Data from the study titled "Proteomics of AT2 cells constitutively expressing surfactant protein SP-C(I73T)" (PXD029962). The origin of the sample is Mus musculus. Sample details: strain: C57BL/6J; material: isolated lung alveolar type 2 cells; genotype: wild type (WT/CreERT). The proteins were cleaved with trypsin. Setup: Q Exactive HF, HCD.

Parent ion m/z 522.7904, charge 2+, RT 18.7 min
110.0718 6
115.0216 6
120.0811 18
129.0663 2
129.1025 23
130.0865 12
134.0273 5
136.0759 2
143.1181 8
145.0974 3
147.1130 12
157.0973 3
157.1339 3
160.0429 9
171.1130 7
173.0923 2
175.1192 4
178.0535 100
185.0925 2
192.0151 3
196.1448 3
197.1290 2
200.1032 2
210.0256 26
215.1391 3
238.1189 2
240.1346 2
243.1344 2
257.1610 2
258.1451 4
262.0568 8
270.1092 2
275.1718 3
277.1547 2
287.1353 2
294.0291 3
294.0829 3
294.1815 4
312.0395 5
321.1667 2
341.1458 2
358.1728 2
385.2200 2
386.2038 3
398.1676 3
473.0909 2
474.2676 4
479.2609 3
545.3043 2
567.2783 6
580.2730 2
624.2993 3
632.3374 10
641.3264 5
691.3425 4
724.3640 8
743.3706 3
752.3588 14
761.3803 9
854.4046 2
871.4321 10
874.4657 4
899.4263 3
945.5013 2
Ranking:
1. VAIESAAQQK (99%)
Share of listed intensity explained: 27%
Protein match: AT-rich interactive domain-containing protein 2 (Arid2, E9Q7E2)
Protein's organism: Mus musculus
Stretches of unproven order: A7-Q8
Annotated peaks:
y1	147.1130
y2	275.1718
y4	474.2676
y5	545.3043
y6	632.3374
y7	761.3803
y8	874.4657
y9	945.5013
b2	171.1130
y1-H2O	129.1025
y1-NH3	130.0865
y2-H2O	257.1610
y2-NH3	258.1451
y3-H2O	385.2200
y3-NH3	386.2038
y7-H2O	743.3706
a2	143.1181